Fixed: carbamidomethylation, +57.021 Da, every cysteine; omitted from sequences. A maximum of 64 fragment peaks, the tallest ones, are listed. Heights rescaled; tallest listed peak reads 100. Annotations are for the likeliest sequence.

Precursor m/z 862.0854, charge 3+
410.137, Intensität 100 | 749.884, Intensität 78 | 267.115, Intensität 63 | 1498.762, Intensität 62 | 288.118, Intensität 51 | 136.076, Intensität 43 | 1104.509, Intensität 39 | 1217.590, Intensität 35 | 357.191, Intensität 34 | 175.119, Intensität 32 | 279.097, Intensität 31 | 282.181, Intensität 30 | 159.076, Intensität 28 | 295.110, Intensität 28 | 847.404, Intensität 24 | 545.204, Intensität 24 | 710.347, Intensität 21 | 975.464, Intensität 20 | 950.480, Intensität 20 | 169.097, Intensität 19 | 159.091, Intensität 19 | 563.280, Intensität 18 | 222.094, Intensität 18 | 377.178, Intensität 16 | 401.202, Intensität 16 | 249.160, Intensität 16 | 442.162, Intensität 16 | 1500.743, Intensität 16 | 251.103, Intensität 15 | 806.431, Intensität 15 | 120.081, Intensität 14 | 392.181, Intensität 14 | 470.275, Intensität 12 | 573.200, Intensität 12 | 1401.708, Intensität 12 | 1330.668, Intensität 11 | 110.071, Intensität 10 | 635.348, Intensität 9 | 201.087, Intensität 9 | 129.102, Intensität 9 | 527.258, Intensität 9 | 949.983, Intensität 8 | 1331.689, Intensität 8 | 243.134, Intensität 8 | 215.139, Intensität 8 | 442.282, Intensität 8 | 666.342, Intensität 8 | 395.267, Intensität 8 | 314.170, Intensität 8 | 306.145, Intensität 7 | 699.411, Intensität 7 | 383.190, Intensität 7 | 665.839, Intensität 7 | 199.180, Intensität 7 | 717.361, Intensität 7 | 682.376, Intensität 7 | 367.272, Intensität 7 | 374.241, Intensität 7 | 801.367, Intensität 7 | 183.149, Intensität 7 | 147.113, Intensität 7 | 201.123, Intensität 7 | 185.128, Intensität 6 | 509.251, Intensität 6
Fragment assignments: 175.12 is y1, 377.18 is y3, 563.28 is y5, 710.35 is y6, 847.40 is y7, 975.46 is y8, 1104.51 is y9, 1217.59 is y10, 1330.67 is y11, 665.84 is y11^2+, 1401.71 is y12, 1498.76 is y13, 749.88 is y13^2+, 806.43 is y14^2+, 949.98 is y17^2+, 295.11 is b2, 410.14 is b3, 573.20 is b4, 267.12 is a2, 545.20 is a4, 159.08 is int SA, 169.10 is int PA, 185.13 is int AL, 201.09 is int AE, 201.12 is int IS, 215.14 is int EL-28, 243.13 is int EL, 251.10 is int YD-28, 279.10 is int YD, 282.18 is int LPA, 288.12 is int SAE, 314.17 is int AEL, 392.18 is int DYI, 395.27 is int LPAL, 401.20 is int ISAE, 442.16 is int YDY, 110.07 is immonium H, 120.08 is immonium F, 136.08 is immonium Y, 666.34 is y11^2+ 13C
Likeliest peptide: MYDYISAELPALIEQHFSVSDR
Certainty: 99%
Modifications: none
Theoretical neutral mass: 2583.2315 Da
Precursor error: +1.1 ppm
Explained intensity: 79%
Backbone bonds with an ion: 16 of 21

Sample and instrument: enzyme=trypsin. Which instrument and fragmentation? Q Exactive and HCD.